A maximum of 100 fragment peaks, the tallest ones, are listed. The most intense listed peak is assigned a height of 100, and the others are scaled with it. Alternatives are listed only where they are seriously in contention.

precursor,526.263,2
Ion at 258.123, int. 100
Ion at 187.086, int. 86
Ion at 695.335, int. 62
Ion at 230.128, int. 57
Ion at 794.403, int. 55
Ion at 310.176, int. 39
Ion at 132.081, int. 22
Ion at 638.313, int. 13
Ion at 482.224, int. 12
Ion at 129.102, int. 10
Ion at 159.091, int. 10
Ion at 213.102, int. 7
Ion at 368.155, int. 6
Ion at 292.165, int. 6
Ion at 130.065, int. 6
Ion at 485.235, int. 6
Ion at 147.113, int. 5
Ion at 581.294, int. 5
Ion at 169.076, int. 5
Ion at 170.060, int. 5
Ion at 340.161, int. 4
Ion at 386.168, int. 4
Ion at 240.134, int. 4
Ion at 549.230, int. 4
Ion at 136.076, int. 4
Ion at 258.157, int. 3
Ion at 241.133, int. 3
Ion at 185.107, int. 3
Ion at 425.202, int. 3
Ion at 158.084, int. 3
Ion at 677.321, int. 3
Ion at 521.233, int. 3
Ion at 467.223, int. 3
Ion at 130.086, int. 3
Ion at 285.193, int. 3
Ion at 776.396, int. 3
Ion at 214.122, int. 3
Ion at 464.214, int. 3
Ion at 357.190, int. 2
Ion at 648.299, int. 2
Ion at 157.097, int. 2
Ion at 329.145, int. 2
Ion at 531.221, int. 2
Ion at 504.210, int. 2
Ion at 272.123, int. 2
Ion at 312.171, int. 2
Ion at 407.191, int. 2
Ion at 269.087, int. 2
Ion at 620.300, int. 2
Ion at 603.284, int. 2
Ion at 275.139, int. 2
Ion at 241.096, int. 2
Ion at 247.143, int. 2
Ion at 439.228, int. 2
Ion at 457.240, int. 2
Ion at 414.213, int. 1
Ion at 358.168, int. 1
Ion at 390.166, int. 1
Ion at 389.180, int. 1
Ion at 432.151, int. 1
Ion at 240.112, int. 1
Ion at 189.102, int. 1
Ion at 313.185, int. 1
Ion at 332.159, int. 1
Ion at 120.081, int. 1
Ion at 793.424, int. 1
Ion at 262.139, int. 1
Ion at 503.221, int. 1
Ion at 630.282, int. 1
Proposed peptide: AWVGGVGN[+0.9840]YK, probability 99%
PTMs: deamidation on N8
Molecular formula: C49H70N12O14
Calculated monoisotopic mass: 1050.5134 Da
Organism: Homo sapiens
Observed mass: 1050.511 Da
Residues whose order the peaks leave open: A1-W2
Peak labels: y1 +K at 147.113; y2 +Y at 310.176; y3 +N[+0.9840] at 425.202; y4 +G at 482.224; y5 +V at 581.294; y6 +G at 638.313; y7 +G at 695.335; y8 +V at 794.403; b2 +AW at 258.123; b3 +V at 357.190; b4 +G at 414.213; y1-H2O at 129.102; y1-NH3 at 130.086; y2-H2O at 292.165; y3-H2O at 407.191; y4-H2O at 464.214; b2-H2O at 240.112; a2 at 230.128; internal VG at 157.097; internal VGN[+0.9840] at 272.123; internal VGGV at 313.185; internal GVGN[+0.9840] at 329.145; Y immonium at 136.076; W immonium at 159.091

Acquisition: The sample was taken from Homo sapiens. Cleavage enzyme: trypsin. Peptides were fragmented with HCD.